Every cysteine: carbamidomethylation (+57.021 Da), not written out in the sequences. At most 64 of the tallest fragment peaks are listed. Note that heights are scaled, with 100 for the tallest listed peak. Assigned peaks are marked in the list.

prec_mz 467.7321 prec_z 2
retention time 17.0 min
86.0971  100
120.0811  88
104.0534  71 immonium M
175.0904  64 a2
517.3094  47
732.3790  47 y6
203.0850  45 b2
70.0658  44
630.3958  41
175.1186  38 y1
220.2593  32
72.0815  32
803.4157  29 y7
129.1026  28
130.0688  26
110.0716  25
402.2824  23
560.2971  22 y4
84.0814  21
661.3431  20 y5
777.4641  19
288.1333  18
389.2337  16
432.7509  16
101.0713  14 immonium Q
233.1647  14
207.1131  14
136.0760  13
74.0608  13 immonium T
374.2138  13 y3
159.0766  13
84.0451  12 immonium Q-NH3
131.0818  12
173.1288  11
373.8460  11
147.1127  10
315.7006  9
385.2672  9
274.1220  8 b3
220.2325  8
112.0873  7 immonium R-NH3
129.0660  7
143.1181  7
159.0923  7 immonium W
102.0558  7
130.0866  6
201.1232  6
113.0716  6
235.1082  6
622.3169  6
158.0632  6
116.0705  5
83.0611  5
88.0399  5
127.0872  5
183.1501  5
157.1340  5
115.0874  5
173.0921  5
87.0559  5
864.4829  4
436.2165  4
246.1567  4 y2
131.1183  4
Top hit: MAATWQAR 0.99
Modified residues: none
Formula: C40H63N13O11S
Intensity explained: 34%
Backbone bonds with an ion: 7 of 7
Organism: Toxoplasma gondii
Measured neutral mass: 933.450 Da

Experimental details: Species: Toxoplasma gondii RH. Conditions of this sample: strain: RH TIR1; material: tachyzoites grown in human foreskin fibroblasts; genotype: parental (RHTIR1); treatment: no auxin (IAA); time: 48 h post-infection; extract: anti-HA immunoprecipitate. The proteins were cleaved with trypsin. Instrument and fragmentation method: Q Exactive HF, HCD.